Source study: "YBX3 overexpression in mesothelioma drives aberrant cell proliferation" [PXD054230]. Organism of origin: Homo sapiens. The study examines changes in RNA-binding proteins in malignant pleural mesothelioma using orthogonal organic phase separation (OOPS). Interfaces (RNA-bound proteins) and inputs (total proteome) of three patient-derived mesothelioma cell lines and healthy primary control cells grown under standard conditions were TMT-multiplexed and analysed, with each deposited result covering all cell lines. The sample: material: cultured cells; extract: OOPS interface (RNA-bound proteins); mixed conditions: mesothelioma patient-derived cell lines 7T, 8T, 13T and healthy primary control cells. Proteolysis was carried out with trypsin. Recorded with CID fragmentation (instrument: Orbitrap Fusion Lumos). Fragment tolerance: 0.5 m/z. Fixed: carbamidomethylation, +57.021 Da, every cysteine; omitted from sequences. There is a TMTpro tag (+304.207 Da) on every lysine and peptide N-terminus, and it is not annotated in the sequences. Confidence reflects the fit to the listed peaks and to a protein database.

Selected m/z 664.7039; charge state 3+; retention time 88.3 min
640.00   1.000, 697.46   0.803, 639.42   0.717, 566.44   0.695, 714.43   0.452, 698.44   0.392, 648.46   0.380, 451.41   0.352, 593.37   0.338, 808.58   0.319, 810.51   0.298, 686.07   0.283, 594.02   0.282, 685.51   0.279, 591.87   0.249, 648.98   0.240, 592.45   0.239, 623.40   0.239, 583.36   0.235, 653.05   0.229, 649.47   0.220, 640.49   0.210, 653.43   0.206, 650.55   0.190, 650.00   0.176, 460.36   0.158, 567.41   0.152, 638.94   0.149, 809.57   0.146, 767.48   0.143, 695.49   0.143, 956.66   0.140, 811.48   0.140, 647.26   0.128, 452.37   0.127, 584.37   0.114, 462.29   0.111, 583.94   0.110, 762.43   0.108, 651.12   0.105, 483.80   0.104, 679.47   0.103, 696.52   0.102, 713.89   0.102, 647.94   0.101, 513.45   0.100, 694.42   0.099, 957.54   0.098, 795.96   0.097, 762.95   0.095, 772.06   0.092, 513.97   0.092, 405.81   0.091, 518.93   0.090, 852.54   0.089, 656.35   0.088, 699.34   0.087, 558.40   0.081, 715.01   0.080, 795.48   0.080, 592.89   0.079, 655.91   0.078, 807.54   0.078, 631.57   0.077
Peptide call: YNILGTN(deam)TIMDK
Confidence in the match: 50%
Other candidates: YN(deam)ILGTNTIMDK (45%)
These differ only in where the modification sits.
Protein match: Heterogeneous nuclear ribonucleoprotein U (HNRNPU, Q00839) | Position in protein: 525-536 | Protein's organism: Homo sapiens | Precursor neutral mass: 1991.090 Da
Peaks accounted for, taking the likeliest candidate:
* 451.41 = y1
* 566.44 = y2
* 697.46 = y3
* 810.51 = y4
* 513.97 = y6^2+
* 695.49 = b3
* 808.58 = b4
* 591.87 = b8^2+
* 648.46 = b9^2+
* 679.47 = y3-H2O
* 639.42 = b9-H2O^2+
* 452.37 = y1 iso1
* 567.41 = y2 iso1
* 698.44 = y3 iso1
* 809.57 = b4 iso1
* 811.48 = y4 iso1